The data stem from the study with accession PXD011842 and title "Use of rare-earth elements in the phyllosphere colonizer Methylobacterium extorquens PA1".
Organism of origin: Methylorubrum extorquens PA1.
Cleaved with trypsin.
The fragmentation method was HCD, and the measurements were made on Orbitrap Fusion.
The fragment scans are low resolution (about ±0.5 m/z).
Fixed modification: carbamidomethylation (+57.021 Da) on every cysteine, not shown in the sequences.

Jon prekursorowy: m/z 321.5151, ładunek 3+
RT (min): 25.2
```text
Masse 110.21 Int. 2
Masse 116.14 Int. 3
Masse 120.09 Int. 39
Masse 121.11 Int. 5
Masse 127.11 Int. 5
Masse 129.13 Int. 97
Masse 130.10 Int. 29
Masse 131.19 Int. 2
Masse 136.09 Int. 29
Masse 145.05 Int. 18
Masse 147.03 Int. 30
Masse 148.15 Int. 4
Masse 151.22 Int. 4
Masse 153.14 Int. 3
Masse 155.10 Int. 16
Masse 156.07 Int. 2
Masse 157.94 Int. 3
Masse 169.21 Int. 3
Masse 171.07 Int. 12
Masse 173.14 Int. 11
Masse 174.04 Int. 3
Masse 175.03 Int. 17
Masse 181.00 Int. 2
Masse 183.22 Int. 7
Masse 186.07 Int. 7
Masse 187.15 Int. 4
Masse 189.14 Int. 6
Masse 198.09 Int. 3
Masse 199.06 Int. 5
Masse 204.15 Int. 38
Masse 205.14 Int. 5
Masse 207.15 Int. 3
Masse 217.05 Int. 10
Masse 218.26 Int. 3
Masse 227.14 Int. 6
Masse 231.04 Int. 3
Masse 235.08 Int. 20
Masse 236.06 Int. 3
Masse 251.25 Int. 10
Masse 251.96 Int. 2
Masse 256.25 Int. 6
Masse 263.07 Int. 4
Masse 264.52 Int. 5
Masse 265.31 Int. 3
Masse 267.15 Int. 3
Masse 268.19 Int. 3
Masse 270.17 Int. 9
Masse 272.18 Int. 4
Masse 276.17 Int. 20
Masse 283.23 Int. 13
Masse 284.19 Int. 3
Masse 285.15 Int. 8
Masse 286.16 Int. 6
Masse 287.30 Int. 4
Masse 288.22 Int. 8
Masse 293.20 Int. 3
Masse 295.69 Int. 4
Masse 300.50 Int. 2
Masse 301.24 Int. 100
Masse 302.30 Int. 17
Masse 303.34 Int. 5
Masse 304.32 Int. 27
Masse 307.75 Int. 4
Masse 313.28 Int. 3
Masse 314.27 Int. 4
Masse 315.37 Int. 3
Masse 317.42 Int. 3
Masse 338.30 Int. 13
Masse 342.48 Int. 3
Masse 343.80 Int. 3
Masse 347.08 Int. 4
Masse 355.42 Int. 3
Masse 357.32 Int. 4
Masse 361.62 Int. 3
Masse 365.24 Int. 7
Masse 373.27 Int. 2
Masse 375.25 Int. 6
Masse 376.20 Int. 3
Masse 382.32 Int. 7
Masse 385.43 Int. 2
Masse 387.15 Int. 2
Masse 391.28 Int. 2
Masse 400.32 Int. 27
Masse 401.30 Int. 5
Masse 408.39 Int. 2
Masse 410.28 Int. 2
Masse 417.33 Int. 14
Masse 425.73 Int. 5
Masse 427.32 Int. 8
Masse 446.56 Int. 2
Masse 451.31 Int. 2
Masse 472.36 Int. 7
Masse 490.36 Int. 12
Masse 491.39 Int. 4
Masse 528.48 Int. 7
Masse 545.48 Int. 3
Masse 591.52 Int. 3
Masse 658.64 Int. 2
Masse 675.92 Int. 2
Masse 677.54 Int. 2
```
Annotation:
120.09  Imm-F
129.13  y1-H2O
147.03  y1
155.10  b2-H2O
173.14  b2
204.15  y2
270.17  b3-H2O
283.23  y3-H2O
288.22  b3
301.24  y3
338.30  y6²⁺
400.32  y4
401.30  y4 M+1
528.48  y5
Sequence: ATDFKVPGK - 99%
Modified residues: none | Formula: C44H71N11O13 | Monoisotopic mass: 961.5233 Da | Share of listed intensity explained: 45% | Bonds covered: 7 of 8 | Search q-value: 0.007 | Protein: Isocitrate dehydrogenase [NADP] (icd, A0A1S1P833) | Location: 141-149 | Protein's organism: Methylorubrum extorquens | Measured neutral mass: 961.523 Da